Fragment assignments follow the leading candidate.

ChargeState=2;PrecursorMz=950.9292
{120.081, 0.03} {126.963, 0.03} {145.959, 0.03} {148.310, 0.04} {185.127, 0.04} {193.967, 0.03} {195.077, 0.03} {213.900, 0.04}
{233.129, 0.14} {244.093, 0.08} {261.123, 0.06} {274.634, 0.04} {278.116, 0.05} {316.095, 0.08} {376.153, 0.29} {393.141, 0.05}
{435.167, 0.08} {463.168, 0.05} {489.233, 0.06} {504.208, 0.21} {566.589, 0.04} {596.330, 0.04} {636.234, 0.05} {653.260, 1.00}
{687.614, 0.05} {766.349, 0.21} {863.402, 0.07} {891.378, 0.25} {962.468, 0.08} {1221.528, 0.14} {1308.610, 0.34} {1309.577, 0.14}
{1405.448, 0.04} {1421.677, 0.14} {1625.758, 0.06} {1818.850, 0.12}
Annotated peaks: {"y(7)": 863.402, "y(8) +V": 962.468, "y(13)": 1421.677, "y(15) +GF": 1625.758, "b(3)-NH3": 316.095, "b(4)-NH3": 463.168, "imm F": 120.081}
ID: QM(+15.99)GFLSSGDVTSAWENR (fairly high)
Modified residues: oxidation on M2
Molecular formula: C80H121N23O29S
Monoisotopic mass: 1899.8421 Da
Precursor error: +0.9 ppm
Explained intensity: 12%
Cleavages seen: 4 of 16
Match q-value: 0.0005
Source protein: RNA helicase (LOC113493060, A0A7E5VED3)
Protein's organism: Trichoplusia ni
Order taken from the database: Q1-M2, G3-F4, L5-D9, T11-R17

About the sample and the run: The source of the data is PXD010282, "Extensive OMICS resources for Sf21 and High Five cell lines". The study covers Spodoptera frugiperda and Trichoplusia ni. Protein digestion was performed with trypsin. Fragment peaks have been charge-reduced to 1+ wherever their charge could be determined.